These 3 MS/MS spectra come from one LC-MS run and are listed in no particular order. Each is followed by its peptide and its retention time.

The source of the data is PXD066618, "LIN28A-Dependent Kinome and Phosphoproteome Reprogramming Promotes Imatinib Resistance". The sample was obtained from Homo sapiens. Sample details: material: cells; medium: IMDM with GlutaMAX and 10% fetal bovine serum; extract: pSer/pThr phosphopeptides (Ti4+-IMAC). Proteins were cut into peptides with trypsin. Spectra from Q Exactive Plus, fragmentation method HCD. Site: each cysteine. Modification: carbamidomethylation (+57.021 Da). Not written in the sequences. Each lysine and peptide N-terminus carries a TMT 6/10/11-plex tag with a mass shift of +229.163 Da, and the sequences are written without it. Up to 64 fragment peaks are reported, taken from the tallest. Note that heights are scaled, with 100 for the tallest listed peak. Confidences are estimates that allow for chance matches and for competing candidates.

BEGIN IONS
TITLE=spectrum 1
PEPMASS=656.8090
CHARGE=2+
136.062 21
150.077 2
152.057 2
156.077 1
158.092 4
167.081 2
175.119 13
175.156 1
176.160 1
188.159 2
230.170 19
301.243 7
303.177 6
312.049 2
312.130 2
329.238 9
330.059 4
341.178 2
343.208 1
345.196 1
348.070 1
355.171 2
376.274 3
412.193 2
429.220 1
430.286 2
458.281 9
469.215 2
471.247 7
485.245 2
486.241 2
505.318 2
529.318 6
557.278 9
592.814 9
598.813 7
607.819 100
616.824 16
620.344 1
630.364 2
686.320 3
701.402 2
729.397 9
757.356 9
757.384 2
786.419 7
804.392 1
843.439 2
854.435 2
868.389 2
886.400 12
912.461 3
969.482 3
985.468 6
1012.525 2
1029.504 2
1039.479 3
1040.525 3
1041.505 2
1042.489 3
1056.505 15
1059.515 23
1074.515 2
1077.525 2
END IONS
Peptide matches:
- VEAEAGGS(ph)GAR, almost certain, 99%
Peaks accounted for: 158.092 (y1-NH3), 175.119 (y1), 230.170 (whole tag), 301.243 (a1), 303.177 (y3), 329.238 (b1), 429.220 (y5-H3PO4), 430.286 (a2), 458.281 (b2), 486.241 (y6-H3PO4), 529.318 (b3), 557.278 (y7-H3PO4), 607.819 (p-H3PO4++), 686.320 (y8-H3PO4), 701.402 (a5), 729.397 (b5), 757.356 (y9-H3PO4), 786.419 (b6), 843.439 (b7), 886.400 (y10-H3PO4), 912.461 (b8-H3PO4), 969.482 (b9-H3PO4), 1040.525 (b10-H3PO4)
RT (min): 45.1

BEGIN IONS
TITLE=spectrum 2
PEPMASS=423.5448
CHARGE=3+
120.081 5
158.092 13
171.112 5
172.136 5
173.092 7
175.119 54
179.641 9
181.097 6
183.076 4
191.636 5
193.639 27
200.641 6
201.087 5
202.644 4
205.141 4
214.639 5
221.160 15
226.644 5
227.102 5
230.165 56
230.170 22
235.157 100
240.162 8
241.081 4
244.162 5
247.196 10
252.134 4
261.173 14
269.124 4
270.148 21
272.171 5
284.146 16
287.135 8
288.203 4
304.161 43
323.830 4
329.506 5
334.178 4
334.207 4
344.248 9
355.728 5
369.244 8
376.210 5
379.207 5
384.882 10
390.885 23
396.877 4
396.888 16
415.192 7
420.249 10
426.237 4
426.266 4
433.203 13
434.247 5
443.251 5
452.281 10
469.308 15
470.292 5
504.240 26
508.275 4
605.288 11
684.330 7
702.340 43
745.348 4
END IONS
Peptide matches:
- RT(ph)PTAEER, almost certain, 99%
Peaks accounted for: 158.092 (y1-NH3), 173.092 (int TA), 175.119 (y1), 183.076 (int AE-H2O), 193.639 (b1++), 201.087 (int AE), 230.170 (whole tag), 235.157 (b2-H3PO4++), 284.146 (b2++), 287.135 (y2-NH3), 304.161 (y2), 334.207 (b4-H3PO4++), 390.885 (p-H3PO4+++), 415.192 (y3-H2O), 433.203 (y3), 434.247 (b6-H3PO4++), 469.308 (b2-H3PO4), 504.240 (y4), 605.288 (y5), 684.330 (y6-H2O), 702.340 (y6)
RT (min): 27.1

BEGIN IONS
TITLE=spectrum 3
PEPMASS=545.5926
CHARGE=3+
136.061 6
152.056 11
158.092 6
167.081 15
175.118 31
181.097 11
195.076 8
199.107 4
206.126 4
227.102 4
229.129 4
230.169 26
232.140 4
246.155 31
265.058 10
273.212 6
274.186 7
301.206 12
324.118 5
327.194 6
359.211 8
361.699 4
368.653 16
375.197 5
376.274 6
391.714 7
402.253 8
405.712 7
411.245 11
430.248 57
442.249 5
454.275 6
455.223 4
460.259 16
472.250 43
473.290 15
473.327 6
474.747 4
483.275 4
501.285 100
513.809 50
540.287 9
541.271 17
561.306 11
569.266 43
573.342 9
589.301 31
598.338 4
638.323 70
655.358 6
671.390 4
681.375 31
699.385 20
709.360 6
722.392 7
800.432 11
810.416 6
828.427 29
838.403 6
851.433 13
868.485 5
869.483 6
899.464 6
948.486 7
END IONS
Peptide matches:
- ETEPES(ph)LEHVR, almost certain, 99%
Peaks accounted for: 158.092 (y1-NH3), 175.118 (y1), 206.126 (y3++), 230.169 (whole tag), 274.186 (y2), 359.211 (b1), 361.699 (y6-H3PO4++), 411.245 (y3), 442.249 (b2-H2O), 460.259 (b2), 474.747 (y8-H3PO4++), 540.287 (y4), 561.306 (a3), 589.301 (b3), 722.392 (y6-H3PO4), 851.433 (y7-H3PO4), 948.486 (y8-H3PO4)
RT (min): 56.3